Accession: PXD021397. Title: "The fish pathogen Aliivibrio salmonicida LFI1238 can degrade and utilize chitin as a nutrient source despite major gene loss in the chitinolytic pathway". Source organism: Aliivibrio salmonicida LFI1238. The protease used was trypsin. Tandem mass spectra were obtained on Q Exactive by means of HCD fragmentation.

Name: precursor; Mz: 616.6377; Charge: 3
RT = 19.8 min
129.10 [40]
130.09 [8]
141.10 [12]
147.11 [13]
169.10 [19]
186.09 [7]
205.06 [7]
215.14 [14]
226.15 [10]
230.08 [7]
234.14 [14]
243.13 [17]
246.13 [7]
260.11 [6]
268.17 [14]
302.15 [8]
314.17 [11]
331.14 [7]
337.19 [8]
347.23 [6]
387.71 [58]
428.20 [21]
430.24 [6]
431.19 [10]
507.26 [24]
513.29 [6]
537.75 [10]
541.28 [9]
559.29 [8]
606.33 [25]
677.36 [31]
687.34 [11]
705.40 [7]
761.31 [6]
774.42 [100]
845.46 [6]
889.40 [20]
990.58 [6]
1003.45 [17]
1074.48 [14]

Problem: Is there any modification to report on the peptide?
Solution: The answer is yes: carbamidomethylation on C14.

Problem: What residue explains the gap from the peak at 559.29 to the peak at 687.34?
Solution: The step is 128.05; glutamine (Q) has residue mass 128.06 and matches it.

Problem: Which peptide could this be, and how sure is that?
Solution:
  KPGFEQSDNAPAVC[Carbamidomethyl]ISK, very high, 99%

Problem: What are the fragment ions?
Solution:
129.10 y1-H2O
130.09 y1-NH3
141.10 internal AP-CO
147.11 y1
169.10 internal AP
186.09 internal NA
226.15 b2
230.08 internal DN
234.14 y2
260.11 internal VC[Carbamidomethyl]
268.17 internal PAV
302.15 internal PGF
331.14 internal AVC[Carbamidomethyl]
347.23 y3
387.71 y7 2+
428.20 internal PAVC[Carbamidomethyl]
430.24 b4
431.19 internal PGFE
507.26 y4
537.75 b10 2+
541.28 b5-H2O
559.29 b5
606.33 y5
677.36 y6
687.34 b6
774.42 y7
845.46 y8
889.40 b8
1003.45 b9
1074.48 b10

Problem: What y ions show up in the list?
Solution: y1, y2, y3, y4, y5, y6, y7 and y8.

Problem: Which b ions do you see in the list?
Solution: b2, b4, b5, b6, b8, b9 and b10.